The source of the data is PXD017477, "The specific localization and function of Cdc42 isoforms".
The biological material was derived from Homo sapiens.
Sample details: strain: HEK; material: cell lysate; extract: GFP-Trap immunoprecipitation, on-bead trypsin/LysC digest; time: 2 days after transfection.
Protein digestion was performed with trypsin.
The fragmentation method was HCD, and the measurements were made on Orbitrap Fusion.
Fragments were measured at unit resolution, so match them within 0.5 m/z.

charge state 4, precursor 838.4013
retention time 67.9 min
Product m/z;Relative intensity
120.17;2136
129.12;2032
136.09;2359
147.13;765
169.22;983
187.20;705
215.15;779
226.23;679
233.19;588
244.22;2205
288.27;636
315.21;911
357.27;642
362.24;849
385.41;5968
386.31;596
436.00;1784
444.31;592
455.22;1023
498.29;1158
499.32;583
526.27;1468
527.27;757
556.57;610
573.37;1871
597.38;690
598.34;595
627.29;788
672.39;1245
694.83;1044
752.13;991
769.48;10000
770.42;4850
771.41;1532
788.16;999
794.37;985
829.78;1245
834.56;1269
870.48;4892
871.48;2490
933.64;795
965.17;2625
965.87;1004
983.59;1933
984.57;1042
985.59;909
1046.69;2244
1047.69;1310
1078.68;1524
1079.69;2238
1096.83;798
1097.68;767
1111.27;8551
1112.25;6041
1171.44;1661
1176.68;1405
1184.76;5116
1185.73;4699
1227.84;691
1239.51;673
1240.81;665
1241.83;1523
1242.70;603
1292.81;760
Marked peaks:
  147.13 y1
  244.22 y2
  315.21 y3
  444.31 y4
  672.39 y6
  769.48 y7
  385.41 y7^2
  870.48 y8
  436.00 y8^2
  983.59 y9
  357.27 b3
  965.17 b17^2
  1046.69 b18^2
  1111.27 b19^2
  1184.76 b20^2
  129.12 y1-H2O
  226.23 y2-H2O
  573.37 y5 or b5
  120.17 F immonium
  136.09 Y immonium
  770.42 y7+i
  871.48 y8+i
  984.57 y9+i
Rank 1: IDKTDYM(+15.99)VGSYGPRAEEYEFLTPVEEAPK - near certain, 99%
Modifications: oxidation on M7; Molecular formula: C150H224N34O51S; Calculated monoisotopic mass: 3349.5700 Da; Precursor error: +1.8 ppm; Backbone bonds with an ion: 12 of 28; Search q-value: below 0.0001; Protein match: Rho GDP-dissociation inhibitor 1 (ARHGDIA, P52565); Protein positions: 139-167; Observed mass: 3349.576 Da